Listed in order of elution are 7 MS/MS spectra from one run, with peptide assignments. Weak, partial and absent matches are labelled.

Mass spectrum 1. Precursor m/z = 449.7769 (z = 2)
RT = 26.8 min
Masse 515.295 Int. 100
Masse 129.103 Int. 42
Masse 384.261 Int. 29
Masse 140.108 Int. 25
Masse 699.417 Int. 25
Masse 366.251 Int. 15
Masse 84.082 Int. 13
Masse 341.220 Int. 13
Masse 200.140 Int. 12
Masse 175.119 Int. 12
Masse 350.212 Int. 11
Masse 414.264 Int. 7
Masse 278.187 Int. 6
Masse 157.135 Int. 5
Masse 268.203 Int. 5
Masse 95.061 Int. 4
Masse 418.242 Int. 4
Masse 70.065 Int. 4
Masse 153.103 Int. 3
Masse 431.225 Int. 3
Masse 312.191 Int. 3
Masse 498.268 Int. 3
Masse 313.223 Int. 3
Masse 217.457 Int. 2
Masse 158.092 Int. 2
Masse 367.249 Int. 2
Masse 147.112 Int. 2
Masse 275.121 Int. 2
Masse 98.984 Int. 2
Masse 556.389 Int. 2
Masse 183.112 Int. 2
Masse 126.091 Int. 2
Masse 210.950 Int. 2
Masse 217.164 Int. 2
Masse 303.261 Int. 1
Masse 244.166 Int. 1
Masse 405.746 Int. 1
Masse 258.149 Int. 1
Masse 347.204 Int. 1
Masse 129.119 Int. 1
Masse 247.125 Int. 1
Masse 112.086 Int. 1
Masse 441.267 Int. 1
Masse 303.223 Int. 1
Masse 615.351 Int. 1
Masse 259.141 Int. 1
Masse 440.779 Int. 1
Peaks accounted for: 175.12 is y1+, 347.20 is y3+, 418.24 is y4+, 515.30 is y5+, 258.15 is y5++, 699.42 is y6+, 350.21 is y6++, 414.26 is y7++, 200.14 is b2+, 384.26 is b3+, 158.09 is y1-NH3+, 259.14 is y2-NH3+, 498.27 is y5-NH3+, 405.75 is y7-NH3++, 183.11 is b2-NH3+, 366.25 is b3-H2O+, 441.27 is p-NH3++, 313.22 is int KK(prop), 70.07 is P immonium, 84.08 is K-NH3 immonium, 112.09 is R-NH3 immonium
Likeliest peptide: AKK(prop)PAATR
Confidence in the match: high, 90%
Mass error: -0.4 ppm
Matched intensity: 65%

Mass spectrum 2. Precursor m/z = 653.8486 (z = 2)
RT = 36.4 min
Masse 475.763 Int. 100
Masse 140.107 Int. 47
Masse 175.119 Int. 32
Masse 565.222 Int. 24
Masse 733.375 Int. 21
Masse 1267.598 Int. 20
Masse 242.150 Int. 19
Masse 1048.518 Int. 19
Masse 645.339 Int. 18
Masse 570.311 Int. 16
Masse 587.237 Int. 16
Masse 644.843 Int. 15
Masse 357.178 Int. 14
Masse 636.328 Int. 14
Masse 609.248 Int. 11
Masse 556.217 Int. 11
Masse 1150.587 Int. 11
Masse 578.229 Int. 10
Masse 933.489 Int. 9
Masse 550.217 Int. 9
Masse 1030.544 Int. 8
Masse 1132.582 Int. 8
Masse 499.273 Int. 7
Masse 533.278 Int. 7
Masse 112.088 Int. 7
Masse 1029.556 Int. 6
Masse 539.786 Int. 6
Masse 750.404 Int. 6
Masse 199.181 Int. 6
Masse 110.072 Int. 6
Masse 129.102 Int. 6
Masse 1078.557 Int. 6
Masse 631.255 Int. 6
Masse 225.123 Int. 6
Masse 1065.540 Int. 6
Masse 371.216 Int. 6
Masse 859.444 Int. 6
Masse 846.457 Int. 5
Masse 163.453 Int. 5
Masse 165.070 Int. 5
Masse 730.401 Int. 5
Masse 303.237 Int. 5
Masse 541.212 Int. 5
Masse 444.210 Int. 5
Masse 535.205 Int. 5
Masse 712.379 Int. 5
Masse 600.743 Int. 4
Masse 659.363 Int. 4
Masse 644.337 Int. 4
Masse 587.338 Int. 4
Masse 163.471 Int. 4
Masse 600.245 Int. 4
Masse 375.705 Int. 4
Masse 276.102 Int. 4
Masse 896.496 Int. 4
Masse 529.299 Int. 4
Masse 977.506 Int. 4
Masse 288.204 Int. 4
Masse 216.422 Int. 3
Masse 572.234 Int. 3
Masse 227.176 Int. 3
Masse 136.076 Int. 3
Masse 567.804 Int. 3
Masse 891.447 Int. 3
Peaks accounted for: 175.12 is y1+, 587.34 is y5+, 750.40 is y6+, 375.71 is y6++, 475.76 is y8++, 1065.54 is y9+, 533.28 is y9++, 242.15 is b2+, 357.18 is b3+, 444.21 is b4+, 1132.58 is b10+, 371.22 is y3-NH3+, 499.27 is y4-NH3+, 570.31 is y5-NH3+, 733.38 is y6-NH3+, 846.46 is y7-NH3+, 933.49 is y8-NH3+, 1048.52 is y9-NH3+, 225.12 is b2-NH3+, 644.84 is p-H2O++, 645.34 is p-NH3++, 112.09 is R-NH3 immonium, 136.08 is Y immonium
Likeliest peptide: GK(prop)DSLYAQGRR
Confidence in the match: high, 90%
Mass error: +2.8 ppm
Matched intensity: 51%

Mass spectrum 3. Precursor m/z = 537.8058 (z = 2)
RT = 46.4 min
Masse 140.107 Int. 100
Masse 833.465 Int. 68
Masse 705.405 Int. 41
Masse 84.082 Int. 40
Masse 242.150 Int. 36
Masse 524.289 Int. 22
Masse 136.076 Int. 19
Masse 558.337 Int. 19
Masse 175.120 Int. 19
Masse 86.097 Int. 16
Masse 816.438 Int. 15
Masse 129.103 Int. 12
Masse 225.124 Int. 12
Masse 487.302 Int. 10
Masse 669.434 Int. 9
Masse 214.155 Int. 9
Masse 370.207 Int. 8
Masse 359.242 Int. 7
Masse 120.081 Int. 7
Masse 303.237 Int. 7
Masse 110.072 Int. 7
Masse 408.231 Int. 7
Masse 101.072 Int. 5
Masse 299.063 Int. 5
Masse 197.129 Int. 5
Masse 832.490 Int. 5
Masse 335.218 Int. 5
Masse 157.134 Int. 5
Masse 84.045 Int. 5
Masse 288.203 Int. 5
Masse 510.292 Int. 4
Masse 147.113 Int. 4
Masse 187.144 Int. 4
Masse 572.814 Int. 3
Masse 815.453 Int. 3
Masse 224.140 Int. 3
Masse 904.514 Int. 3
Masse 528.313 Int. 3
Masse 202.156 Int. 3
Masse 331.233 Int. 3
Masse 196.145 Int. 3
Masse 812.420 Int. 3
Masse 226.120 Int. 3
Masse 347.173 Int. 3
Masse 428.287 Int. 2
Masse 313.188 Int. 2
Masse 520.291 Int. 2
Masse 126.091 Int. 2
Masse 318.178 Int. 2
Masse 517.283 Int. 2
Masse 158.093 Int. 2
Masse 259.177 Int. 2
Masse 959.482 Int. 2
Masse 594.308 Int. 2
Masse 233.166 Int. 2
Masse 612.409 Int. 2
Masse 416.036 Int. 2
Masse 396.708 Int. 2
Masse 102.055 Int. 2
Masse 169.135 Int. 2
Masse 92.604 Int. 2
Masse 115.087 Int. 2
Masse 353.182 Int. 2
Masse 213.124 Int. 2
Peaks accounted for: 175.12 is y1+, 288.20 is y2+, 359.24 is y3+, 487.30 is y4+, 558.34 is y5+, 705.41 is y6+, 833.47 is y7+, 242.15 is b2+, 370.21 is b3+, 517.28 is b4+, 158.09 is y1-NH3+, 816.44 is y7-NH3+, 224.14 is b2-H2O+, 225.12 is b2-NH3+, 353.18 is b3-NH3+, 214.16 is a2+, 313.19 is int K(prop)Q, 347.17 is int QFA, 84.05 is Q-NH3 immonium, 86.10 is L/I immonium, 101.07 is Q immonium, 120.08 is F immonium
Likeliest peptide: GK(prop)QFAQALR
Confidence in the match: high, 90%
Mass error: -1.1 ppm
Matched intensity: 48%

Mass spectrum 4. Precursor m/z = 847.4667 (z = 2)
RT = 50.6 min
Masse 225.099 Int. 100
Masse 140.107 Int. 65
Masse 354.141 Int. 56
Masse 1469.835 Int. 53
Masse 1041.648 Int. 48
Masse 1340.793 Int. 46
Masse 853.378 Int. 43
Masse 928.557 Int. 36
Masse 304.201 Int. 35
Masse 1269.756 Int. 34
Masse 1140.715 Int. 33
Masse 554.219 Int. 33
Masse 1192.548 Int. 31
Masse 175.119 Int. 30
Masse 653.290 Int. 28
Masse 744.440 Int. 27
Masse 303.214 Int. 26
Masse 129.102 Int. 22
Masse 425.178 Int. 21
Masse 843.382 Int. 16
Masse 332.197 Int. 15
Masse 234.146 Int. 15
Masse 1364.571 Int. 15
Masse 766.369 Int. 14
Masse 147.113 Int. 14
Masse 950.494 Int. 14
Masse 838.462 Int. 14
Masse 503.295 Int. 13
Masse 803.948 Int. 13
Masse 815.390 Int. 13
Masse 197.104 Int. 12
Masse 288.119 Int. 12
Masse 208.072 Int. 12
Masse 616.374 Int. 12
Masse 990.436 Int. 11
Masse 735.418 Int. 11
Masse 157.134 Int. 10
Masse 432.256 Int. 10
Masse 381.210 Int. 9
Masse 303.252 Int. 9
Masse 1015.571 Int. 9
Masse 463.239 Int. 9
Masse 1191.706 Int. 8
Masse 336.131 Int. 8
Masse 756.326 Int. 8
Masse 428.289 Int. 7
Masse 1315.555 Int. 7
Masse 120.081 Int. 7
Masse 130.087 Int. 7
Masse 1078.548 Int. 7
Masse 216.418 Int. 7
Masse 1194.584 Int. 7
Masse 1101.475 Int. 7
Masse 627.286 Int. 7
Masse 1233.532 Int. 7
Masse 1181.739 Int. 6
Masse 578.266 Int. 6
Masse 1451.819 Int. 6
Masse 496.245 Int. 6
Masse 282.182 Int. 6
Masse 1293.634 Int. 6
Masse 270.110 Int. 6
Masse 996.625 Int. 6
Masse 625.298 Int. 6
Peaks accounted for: 175.12 is y1+, 303.21 is y2+, 432.26 is y3+, 503.30 is y4+, 616.37 is y5+, 744.44 is y6+, 928.56 is y7+, 1041.65 is y8+, 1140.72 is y9+, 1269.76 is y10+, 1340.79 is y11+, 1469.84 is y12+, 735.42 is y12++, 803.95 is y13++, 225.10 is b2+, 354.14 is b3+, 425.18 is b4+, 554.22 is b5+, 653.29 is b6+, 766.37 is b7+, 950.49 is b8+, 1078.55 is b9+, 1451.82 is y12-H2O+, 336.13 is b3-H2O+, 197.10 is a2+, 625.30 is a6+, 838.46 is p-H2O++
Likeliest peptide: SHEAEVLK(prop)QLAEKR
Confidence in the match: high, 90%
Mass error: +1.7 ppm
Matched intensity: 59%

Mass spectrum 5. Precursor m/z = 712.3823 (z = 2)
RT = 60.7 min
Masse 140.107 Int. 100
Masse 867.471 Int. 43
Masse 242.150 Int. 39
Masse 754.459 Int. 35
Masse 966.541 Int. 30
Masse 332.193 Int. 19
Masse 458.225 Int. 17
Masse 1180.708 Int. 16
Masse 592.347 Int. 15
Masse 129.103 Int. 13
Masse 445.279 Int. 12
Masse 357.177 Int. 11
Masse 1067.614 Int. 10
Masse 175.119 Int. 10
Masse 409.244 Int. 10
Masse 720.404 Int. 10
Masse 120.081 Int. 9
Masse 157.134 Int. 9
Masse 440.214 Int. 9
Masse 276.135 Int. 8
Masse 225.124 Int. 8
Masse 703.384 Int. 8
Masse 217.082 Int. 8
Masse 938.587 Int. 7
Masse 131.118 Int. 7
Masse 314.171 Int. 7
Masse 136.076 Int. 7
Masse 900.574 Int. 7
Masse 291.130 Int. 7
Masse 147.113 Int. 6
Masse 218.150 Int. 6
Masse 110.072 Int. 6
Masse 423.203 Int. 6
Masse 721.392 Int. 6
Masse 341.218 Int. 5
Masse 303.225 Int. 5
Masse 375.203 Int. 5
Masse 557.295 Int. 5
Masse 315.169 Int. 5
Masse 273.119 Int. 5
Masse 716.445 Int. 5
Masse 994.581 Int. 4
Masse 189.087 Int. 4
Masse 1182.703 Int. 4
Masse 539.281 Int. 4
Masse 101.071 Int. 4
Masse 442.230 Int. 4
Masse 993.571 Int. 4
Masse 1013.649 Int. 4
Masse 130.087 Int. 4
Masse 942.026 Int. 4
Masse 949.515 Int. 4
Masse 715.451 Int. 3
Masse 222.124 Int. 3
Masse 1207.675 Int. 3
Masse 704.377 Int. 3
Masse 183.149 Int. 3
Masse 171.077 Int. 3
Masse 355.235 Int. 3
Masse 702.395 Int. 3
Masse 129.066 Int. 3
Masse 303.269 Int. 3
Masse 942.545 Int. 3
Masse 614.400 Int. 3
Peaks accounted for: 147.11 is y1+, 218.15 is y2+, 332.19 is y3+, 445.28 is y4+, 592.35 is y5+, 720.40 is y6+, 867.47 is y7+, 966.54 is y8+, 1207.68 is y10+, 217.08 is b2+, 458.23 is b4+, 557.30 is b5+, 129.10 is y1-H2O+, 130.09 is y1-NH3+, 315.17 is y3-NH3+, 949.52 is y8-NH3+, 440.21 is b4-H2O+, 539.28 is b5-H2O+, 189.09 is a2+, 703.38 is p-H2O++, 341.22 is int GK(prop)V, 357.18 is int DGK(prop), 375.20 is int VFQ, 423.20 is int FQF, 101.07 is Q immonium, 120.08 is F immonium
Likeliest peptide: TDGK(prop)VFQFLNAK
Confidence in the match: high, 90%
Mass error: -0.5 ppm
Matched intensity: 42%

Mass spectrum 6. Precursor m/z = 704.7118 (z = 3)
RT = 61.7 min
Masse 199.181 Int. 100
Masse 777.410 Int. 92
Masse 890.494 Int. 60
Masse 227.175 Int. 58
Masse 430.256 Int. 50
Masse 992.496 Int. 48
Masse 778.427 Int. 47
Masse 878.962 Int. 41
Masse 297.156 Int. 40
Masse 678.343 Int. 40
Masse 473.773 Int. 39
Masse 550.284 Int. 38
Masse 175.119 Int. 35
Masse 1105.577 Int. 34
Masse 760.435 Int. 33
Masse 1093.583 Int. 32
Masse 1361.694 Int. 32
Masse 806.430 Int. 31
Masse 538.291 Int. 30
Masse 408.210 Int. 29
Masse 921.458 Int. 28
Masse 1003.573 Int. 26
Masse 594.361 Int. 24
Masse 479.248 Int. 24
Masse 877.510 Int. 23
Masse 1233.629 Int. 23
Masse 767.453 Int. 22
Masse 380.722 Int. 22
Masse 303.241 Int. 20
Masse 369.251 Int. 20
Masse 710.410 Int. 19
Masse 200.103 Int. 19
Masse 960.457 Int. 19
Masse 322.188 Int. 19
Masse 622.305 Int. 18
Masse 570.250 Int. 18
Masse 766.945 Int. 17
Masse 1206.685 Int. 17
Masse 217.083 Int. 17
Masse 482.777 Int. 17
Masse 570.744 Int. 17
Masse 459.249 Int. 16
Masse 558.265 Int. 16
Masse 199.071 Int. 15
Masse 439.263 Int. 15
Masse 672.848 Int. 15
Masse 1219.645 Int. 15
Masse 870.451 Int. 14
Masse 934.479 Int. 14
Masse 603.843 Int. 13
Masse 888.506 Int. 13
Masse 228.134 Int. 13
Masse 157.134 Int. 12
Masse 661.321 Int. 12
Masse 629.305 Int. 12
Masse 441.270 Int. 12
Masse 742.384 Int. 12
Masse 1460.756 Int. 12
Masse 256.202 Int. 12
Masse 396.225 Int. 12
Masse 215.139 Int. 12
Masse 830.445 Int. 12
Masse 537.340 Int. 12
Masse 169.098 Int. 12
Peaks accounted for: 175.12 is y1+, 322.19 is y2+, 459.25 is y3+, 622.31 is y4+, 806.43 is y5+, 921.46 is y6+, 992.50 is y7+, 1105.58 is y8+, 1233.63 is y9+, 1361.69 is y10+, 1460.76 is y11+, 830.45 is y13++, 878.96 is y14++, 227.18 is b2+, 672.85 is y10-NH3++, 870.45 is y14-NH3++, 934.48 is y15-H2O++, 199.18 is a2+, 297.16 is int PAQ, 396.23 is int PAQV
Likeliest peptide: LLEPAQVQQLADK(prop)YHFR
Confidence in the match: high, 90%
Mass error: -1.3 ppm
Matched intensity: 37%

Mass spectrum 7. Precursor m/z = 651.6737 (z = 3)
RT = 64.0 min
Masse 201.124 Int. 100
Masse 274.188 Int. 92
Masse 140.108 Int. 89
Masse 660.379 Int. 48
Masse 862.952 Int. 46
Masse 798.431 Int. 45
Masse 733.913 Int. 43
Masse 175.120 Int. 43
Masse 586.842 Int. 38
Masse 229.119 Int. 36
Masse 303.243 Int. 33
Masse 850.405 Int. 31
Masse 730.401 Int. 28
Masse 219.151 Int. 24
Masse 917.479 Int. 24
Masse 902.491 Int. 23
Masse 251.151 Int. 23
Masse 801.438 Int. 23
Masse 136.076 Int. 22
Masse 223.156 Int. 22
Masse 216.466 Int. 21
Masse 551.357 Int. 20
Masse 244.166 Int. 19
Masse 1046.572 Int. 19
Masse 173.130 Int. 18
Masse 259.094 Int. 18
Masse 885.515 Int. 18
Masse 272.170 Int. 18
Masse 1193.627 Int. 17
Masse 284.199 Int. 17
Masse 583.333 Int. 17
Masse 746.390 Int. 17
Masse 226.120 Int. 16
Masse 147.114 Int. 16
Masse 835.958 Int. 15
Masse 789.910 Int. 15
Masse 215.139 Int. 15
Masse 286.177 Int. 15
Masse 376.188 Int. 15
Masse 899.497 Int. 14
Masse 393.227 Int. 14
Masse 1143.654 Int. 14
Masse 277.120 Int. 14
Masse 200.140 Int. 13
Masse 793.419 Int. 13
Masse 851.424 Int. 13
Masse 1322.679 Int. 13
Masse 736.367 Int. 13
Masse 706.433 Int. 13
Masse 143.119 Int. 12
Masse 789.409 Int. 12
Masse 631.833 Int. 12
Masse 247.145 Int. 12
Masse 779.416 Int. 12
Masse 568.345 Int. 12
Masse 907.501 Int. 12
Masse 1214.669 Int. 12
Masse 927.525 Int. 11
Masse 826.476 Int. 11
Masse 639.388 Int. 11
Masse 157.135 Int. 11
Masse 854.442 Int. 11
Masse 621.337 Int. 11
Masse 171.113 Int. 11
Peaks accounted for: 175.12 is y1+, 274.19 is y2+, 586.84 is y10++, 660.38 is y11++, 733.91 is y12++, 798.43 is y13++, 862.95 is y14++, 229.12 is b2+, 789.91 is y13-NH3++, 854.44 is y14-NH3++, 201.12 is a2+
Likeliest peptide: DLEEFFSTVGK(prop)VRDVR
Confidence in the match: moderate, 80%
Alternatives: something unlisted (very low, 20%)

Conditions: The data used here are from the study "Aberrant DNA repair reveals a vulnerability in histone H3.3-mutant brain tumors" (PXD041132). The sample was prepared from Homo sapiens. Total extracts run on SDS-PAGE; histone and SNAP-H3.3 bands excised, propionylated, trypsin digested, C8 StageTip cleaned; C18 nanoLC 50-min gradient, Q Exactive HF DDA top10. Sample conditions: strain: U2OS; material: cells (histone gel bands from total extract). Enzymatic digestion was performed using trypsin. For these measurements the instrument was Q Exactive HF and fragmentation was done by HCD.